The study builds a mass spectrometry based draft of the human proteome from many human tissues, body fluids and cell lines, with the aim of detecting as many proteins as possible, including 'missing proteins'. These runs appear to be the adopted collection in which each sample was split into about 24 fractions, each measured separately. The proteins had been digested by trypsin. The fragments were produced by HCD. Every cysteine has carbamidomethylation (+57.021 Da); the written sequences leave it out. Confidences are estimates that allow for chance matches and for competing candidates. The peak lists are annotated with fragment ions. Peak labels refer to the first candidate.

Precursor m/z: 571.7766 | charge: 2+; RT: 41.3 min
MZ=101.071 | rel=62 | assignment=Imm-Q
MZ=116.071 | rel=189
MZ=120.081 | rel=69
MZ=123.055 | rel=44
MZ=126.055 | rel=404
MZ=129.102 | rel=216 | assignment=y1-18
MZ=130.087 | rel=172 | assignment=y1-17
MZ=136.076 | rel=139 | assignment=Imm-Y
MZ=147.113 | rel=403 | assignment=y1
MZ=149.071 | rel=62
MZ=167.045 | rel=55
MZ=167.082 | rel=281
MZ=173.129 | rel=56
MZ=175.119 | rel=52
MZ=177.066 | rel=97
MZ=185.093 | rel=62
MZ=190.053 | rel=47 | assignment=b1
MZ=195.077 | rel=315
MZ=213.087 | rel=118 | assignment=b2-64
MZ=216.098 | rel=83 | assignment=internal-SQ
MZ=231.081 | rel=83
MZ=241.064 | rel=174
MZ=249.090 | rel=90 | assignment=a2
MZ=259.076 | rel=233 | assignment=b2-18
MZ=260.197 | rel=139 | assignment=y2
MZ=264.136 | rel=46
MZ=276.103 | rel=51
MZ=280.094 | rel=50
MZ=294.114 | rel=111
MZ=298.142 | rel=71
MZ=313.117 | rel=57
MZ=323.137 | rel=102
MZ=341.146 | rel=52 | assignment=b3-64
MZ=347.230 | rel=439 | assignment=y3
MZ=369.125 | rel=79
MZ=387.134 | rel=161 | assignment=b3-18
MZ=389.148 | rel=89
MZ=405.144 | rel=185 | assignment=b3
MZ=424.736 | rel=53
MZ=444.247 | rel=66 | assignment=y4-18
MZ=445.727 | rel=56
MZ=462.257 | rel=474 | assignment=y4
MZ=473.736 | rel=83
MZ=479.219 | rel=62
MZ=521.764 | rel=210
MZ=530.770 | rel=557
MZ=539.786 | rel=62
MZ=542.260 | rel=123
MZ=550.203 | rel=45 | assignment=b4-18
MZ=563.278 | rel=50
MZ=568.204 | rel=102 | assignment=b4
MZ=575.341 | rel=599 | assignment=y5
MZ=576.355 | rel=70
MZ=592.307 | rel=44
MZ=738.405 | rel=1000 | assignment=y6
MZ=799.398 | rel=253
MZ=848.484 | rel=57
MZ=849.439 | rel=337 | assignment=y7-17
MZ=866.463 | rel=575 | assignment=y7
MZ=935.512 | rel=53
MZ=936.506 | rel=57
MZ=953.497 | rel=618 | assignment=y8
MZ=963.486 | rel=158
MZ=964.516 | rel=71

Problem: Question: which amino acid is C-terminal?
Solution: Lysine, K.

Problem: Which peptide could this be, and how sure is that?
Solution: (ac)-M(ox)SQYLDSLK (99%)